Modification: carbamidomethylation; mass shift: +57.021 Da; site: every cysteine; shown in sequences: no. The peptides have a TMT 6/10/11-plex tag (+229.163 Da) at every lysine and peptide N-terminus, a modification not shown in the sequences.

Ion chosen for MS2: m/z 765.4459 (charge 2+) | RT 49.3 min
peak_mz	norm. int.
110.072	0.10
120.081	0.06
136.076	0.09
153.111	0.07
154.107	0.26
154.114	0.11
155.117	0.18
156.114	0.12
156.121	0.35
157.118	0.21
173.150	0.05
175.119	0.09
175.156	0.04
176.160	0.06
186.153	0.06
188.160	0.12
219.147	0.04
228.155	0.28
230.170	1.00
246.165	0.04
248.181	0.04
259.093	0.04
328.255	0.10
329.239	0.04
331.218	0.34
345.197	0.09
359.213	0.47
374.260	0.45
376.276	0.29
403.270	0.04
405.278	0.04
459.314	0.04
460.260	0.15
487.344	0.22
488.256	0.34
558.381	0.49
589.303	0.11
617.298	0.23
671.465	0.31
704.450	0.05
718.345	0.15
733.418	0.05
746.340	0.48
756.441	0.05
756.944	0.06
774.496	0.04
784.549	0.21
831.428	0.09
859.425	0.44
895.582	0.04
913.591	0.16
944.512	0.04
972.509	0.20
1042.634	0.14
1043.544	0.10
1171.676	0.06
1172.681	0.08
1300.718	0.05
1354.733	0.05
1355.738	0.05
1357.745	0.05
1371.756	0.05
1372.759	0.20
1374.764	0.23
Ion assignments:
376.276: y1
558.381: y3
671.465: y4
784.549: y5
913.591: y6
1042.634: y7
1171.676: y8
359.213: b1
488.256: b2
617.298: b3
746.340: b4
859.425: b5
972.509: b6
895.582: y6-H2O
331.218: a1
460.260: a2
589.303: a3
718.345: a4
831.428: a5
944.512: a6
756.441: precursor-H2O++
259.093: int EE
230.170: cleaved tag
756.944: precursor-H2O++ isotope
1172.681: y8 isotope
Candidate sequences:
- EEEELIS(-h2o)LK - 90%
Calculated monoisotopic mass: 1528.8754 Da
Error: +1.2 ppm
Backbone bonds with an ion: 7 of 8
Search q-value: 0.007
From protein: Troponin T, cardiac muscle (Tnnt2, P50752)
Protein positions: 129-137
Precursor neutral mass: 1528.877 Da
Stretches of unproven order: S7-L8

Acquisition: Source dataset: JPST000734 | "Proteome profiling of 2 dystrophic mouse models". The sample comes from Mus musculus. Conditions of this sample: strain: C57BL/6 background; material: tibialis anterior muscle; health: mixed: healthy and Duchenne muscular dystrophy models; time: 16 weeks of age; multiplexed genotypes: wild type, mdx, mdx52 (3 mice each); fraction: IEF fraction 22. The protease here was trypsin. Data were collected with HCD fragmentation on Q Exactive.